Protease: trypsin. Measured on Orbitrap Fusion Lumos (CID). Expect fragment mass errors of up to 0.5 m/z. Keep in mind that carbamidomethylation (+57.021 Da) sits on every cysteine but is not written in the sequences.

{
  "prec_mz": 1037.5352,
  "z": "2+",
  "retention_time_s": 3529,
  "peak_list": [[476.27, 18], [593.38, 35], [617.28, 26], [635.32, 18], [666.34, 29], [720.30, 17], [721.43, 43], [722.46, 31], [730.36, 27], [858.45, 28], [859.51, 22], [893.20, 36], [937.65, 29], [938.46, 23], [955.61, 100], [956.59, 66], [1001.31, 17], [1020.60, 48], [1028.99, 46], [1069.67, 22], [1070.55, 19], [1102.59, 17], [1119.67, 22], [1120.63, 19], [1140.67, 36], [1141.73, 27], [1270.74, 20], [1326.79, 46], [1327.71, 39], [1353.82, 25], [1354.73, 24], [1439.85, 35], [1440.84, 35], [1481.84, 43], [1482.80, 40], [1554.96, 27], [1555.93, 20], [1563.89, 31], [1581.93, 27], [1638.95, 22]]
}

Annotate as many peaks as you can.
593.38 y6
721.43 y7 +K
858.45 y8 +H
955.61 y9 +P
1069.67 y10 +N
1140.67 y11 +A
1326.79 y13 +GE
1439.85 y14 +L
1554.96 y15 +D
635.32 b6
1119.67 b11
1353.82 b13 +PH
1481.84 b14 +K
893.20 b17²⁺ +VGF
476.27 y5-H2O
617.28 b6-H2O
730.36 b7-H2O
1102.59 b11-NH3
1563.89 b15-NH3
937.65 y18²⁺ or y9-H2O
1028.99 parent-H2O²⁺
956.59 y9 M+1
1120.63 b11 M+1
1141.73 y11 M+1
1327.71 y13 M+1
1354.73 b13 M+1
1440.84 y14 M+1
1482.80 b14 M+1
1555.93 y15 M+1

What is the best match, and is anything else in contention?
SIGYVDLGEANPHKVGFGTL - 99%

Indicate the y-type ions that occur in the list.
y6, y7, y8, y9, y10, y11, y13, y14 and y15.

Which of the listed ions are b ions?
b6, b11, b13, b14 and b17.